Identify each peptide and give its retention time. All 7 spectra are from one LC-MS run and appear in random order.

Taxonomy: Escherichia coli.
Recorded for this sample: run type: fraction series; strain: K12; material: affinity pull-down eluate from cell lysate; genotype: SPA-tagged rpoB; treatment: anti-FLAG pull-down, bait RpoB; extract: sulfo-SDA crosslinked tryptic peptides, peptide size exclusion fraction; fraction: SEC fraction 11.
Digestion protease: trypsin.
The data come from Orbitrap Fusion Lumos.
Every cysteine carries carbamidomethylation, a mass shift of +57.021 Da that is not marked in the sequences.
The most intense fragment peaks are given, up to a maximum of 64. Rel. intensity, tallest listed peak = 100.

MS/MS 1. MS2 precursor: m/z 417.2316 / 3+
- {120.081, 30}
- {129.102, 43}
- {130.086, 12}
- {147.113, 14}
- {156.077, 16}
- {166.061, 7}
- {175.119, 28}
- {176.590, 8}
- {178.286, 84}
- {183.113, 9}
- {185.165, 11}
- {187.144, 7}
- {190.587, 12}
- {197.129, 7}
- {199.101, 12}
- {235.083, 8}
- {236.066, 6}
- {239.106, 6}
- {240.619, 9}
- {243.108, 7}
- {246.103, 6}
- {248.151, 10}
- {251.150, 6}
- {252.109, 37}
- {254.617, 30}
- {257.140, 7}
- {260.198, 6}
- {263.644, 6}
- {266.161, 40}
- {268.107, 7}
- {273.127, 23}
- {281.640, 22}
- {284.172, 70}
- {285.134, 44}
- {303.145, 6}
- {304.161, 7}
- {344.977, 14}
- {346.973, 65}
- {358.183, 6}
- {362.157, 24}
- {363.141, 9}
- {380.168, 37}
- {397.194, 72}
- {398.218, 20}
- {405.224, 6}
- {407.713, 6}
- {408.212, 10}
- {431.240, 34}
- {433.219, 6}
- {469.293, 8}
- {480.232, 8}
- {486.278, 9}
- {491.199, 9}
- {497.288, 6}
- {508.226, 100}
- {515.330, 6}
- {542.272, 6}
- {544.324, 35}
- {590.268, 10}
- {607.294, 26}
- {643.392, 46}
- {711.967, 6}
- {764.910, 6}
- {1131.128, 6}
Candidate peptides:
#1 HNQQVVLFHK - high, 99%
Labelled peaks: 508.226 b4+ | 284.172 y2+ | 643.392 y5+ | 285.134 int. FH | 129.102 y1-H2O+ | 266.161 y2-H2O+ | 380.168 b3+ | 252.109 b2+ | 544.324 y4+ | 431.240 y3+ | 254.617 b4++ | 120.081 F immonium | 607.294 b5+ | 362.157 b3-H2O+ | 398.218 int. LFH | 147.113 y1+ | 130.086 y1-NH3+ | 190.587 b3++ | 590.268 b5-NH3+ | 491.199 b4-NH3+ | 363.141 b3-NH3+ | 480.232 a4+ | 235.083 b2-NH3+ | 257.140 int. FH-CO | 243.108 int. NQ | 497.288 int. VLFH | 246.103 b4-NH3++
RT: 27.0 min

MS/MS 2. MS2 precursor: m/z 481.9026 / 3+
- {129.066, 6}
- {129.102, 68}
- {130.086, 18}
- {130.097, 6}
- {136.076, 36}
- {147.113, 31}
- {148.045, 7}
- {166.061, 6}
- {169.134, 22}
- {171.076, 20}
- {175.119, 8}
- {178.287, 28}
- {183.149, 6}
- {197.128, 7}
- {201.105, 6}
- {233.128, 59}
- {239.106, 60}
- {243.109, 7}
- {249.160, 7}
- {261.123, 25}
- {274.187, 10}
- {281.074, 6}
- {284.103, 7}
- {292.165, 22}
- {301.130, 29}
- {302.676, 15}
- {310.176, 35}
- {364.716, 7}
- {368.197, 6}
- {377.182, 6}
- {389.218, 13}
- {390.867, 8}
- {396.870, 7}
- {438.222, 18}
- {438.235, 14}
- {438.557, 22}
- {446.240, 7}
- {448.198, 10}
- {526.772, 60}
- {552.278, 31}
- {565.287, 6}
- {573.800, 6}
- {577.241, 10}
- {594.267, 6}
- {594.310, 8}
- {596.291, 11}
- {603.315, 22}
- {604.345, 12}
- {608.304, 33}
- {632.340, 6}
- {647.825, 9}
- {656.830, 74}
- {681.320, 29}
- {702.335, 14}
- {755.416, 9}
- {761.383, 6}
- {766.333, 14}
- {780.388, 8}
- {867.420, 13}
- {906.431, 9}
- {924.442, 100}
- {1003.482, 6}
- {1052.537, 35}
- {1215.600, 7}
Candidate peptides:
#1 MPYKGSVENGAYK - high, 99%
Labelled peaks: 924.442 y9+ | 656.830 y12++ | 129.102 y1-H2O+ | 526.772 y10++ | 233.128 int. PY-CO | 136.076 Y immonium | 310.176 y2+ | 1052.537 y10+ | 608.304 y11++ | 552.278 y5+ | 147.113 y1+ | 681.320 y6+ | 261.123 int. PY | 292.165 y2-H2O+ | 438.557 y12+++ iso1 | 130.086 y1-NH3+ | 438.222 y12+++ | 438.235 y4+ | 389.218 int. PYK | 867.420 y8+ | 906.431 y9-H2O+ | 647.825 y12-H2O++ | 780.388 y7+ | 1215.600 y11+ | 243.109 int. NGA | 446.240 int. PYKG | 632.340 int. PYKGSV | 129.066 int. GA | 201.105 a2+
RT: 28.6 min

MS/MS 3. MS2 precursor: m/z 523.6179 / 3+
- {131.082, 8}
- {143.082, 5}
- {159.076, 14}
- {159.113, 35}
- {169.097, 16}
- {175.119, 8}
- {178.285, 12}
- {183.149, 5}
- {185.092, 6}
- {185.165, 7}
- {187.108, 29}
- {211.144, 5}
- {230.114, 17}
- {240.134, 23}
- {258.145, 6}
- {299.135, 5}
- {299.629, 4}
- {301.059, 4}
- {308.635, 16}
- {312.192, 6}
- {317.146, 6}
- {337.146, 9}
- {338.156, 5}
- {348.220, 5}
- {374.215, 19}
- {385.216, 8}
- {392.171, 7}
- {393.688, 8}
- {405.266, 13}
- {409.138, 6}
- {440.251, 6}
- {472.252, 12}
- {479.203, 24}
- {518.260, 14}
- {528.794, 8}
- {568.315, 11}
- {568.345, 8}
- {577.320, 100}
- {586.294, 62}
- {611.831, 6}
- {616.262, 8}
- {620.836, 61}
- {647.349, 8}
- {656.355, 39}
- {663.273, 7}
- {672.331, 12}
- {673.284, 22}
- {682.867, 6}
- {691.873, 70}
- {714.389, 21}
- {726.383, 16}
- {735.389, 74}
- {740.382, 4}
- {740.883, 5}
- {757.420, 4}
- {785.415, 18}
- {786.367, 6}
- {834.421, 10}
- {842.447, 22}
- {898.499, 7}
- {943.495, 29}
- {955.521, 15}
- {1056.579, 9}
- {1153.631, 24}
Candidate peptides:
#1 VSAASPLTQKPDQAR - high, 99%
Labelled peaks: 577.320 y10++ | 735.389 y14++ | 691.873 y13++ | 586.294 y5+ | 620.836 y11++ | 656.355 y12++ | 159.113 a2+ | 187.108 b2+ | 943.495 y8+ | 1153.631 y10+ | 240.134 b3-H2O+ | 842.447 y7+ | 714.389 y6+ | 374.215 y3+ | 230.114 int. TQ | 726.383 y14-H2O++ | 169.097 b2-H2O+ | 159.076 int. SA | 472.252 y8++ | 568.315 y10-H2O++ | 1056.579 y9+ | 528.794 y9++ | 568.345 int. PLTQK | 647.349 y12-H2O++ | 175.119 y1+ | 131.082 int. SA-CO | 185.092 int. SP | 611.831 y11-H2O++ | 317.146 int. SAAS | 258.145 b3+ | 682.867 y13-H2O++ | 440.251 int. PLTQ | 312.192 int. PLT | 211.144 int. PL | 183.149 int. PL-CO | 143.082 int. AA
RT: 30.1 min

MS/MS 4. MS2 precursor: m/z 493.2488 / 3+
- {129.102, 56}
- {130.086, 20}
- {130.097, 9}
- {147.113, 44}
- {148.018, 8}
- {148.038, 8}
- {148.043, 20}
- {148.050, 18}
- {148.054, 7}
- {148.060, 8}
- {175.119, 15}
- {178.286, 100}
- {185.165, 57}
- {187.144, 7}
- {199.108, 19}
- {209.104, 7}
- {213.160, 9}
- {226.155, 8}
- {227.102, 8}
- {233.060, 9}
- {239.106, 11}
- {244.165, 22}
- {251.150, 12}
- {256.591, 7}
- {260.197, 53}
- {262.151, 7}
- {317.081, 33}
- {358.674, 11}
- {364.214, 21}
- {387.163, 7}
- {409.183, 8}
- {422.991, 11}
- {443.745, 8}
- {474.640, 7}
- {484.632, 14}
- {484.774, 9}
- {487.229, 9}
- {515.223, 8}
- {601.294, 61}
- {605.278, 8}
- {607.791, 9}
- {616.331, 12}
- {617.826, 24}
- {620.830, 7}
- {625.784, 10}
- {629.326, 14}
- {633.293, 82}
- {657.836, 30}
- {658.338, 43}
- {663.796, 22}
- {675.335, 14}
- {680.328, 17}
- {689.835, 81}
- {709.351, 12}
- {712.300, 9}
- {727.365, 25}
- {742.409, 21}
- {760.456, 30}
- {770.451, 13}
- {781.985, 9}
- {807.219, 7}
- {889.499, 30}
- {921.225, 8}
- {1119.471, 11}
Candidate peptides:
#1 VIDRDQAGSM(+15.99)ELK - high, 99%
Labelled peaks: 633.293 y11++ | 689.835 y12++ | 601.294 y11-CH4SO++ | 185.165 a2+ | 129.102 y1-H2O+ | 260.197 y2+ | 147.113 y1+ | 658.338 y12-CH4SO++ iso1 | 657.836 y12-CH4SO++ | 130.086 y1-NH3+ | 680.328 y6+ | 616.331 y6-CH4SO+ | 213.160 b2+ | 515.223 int. DRDQ | 387.163 int. DRD
RT: 25.7 min

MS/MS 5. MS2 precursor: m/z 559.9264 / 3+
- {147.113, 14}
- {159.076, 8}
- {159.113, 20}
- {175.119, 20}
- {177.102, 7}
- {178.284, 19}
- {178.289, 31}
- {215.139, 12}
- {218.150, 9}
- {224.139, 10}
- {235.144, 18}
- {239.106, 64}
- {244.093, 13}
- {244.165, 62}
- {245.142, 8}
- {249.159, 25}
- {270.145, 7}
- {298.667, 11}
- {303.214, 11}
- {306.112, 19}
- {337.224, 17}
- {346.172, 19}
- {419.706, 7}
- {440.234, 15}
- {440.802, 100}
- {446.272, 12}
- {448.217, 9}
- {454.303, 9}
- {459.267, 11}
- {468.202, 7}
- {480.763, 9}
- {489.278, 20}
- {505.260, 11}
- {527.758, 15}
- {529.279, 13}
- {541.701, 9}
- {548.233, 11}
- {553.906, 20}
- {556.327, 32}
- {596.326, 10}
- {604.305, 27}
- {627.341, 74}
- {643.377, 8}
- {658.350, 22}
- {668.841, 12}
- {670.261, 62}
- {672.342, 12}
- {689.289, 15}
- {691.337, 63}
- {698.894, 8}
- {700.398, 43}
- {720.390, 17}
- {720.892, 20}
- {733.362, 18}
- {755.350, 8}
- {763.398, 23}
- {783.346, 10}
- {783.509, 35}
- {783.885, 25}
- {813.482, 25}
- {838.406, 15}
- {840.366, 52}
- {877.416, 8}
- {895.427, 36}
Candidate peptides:
#1 HGLCSDLGFSDADRK - high, 99%
Labelled peaks: 691.337 y6+ | 670.261 b6+ | 840.366 b8+ | 895.427 y8+ | 604.305 y5+ | 489.278 y4+ | 346.172 y6++ | 838.406 y7+ | 147.113 y1+ | 303.214 y2+ | 783.346 b7+ | 448.217 y8++ | 755.350 a7+ | 245.142 y4++ | 877.416 y8-H2O+ | 468.202 b4+ | 419.706 y7++
RT: 38.2 min

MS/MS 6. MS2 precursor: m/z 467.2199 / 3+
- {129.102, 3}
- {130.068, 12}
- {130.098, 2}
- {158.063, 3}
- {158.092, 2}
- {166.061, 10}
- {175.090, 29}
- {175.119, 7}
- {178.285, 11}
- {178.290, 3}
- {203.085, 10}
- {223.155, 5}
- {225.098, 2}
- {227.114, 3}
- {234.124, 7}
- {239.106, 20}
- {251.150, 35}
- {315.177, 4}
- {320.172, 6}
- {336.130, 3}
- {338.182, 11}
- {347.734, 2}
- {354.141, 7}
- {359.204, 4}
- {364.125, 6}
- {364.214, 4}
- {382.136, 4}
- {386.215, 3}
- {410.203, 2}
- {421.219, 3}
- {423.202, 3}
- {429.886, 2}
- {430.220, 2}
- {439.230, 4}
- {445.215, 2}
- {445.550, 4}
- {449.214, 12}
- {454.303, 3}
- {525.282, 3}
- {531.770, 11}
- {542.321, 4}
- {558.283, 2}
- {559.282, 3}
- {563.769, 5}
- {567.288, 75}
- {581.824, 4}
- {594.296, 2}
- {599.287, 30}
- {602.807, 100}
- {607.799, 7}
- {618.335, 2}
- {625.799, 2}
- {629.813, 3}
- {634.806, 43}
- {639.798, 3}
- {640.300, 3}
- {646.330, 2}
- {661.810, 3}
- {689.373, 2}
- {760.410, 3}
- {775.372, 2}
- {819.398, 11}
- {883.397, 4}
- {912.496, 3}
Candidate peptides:
#1 MAASRPYAETM(+15.99)R - high, 99%
Labelled peaks: 602.807 y11-CH4SO++ | 567.288 y10-CH4SO++ | 634.806 y11++ | 599.287 y10++ | 175.090 a2+ | 531.770 y9-CH4SO++ | 819.398 y7-CH4SO+ | 203.085 b2+ | 175.119 y1+ | 563.769 y9++ | 883.397 y7+ | 315.177 int. ASR | 359.204 y3-CH4SO+ | 423.202 y3+ | 559.282 y5-CH4SO+ | 386.215 int. AASR | 625.799 y11-H2O++ | 158.092 y1-NH3+
RT: 23.3 min

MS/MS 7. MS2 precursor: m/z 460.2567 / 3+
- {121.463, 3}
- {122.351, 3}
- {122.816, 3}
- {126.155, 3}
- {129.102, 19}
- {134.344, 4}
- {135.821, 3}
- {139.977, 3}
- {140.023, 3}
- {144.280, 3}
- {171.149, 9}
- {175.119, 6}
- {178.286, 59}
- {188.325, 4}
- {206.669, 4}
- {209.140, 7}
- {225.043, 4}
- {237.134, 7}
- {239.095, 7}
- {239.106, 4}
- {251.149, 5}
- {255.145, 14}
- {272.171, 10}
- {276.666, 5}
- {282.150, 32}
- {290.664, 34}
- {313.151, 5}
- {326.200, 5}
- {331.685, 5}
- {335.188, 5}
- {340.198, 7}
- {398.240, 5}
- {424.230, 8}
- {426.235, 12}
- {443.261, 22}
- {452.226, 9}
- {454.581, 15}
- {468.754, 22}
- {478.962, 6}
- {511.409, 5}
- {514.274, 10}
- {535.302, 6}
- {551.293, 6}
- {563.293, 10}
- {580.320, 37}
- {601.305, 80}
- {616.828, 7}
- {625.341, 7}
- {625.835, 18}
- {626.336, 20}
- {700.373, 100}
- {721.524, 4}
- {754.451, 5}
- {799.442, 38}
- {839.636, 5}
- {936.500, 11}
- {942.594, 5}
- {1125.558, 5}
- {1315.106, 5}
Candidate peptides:
#1 KGSGIHVVSNQPR - high, 99%
Labelled peaks: 700.373 y6+ | 601.305 y5+ | 799.442 y7+ | 580.320 b6+ | 290.664 b6++ | 282.150 b6-NH3++ | 443.261 b5+ | 468.754 y8++ | 626.336 y12++ iso1 | 625.835 y12++ | 454.581 prec-NH3+++ | 255.145 b3-H2O+ | 426.235 b5-NH3+ | 936.500 y8+ | 514.274 y4+ | 563.293 b6-NH3+ | 272.171 y2+ | 616.828 y12-H2O++ | 237.134 int. HV | 340.198 b7++ | 209.140 int. HV-CO | 175.119 y1+ | 313.151 b4-NH3+ | 331.685 b7-NH3++ | 251.149 int. IH
RT: 19.9 min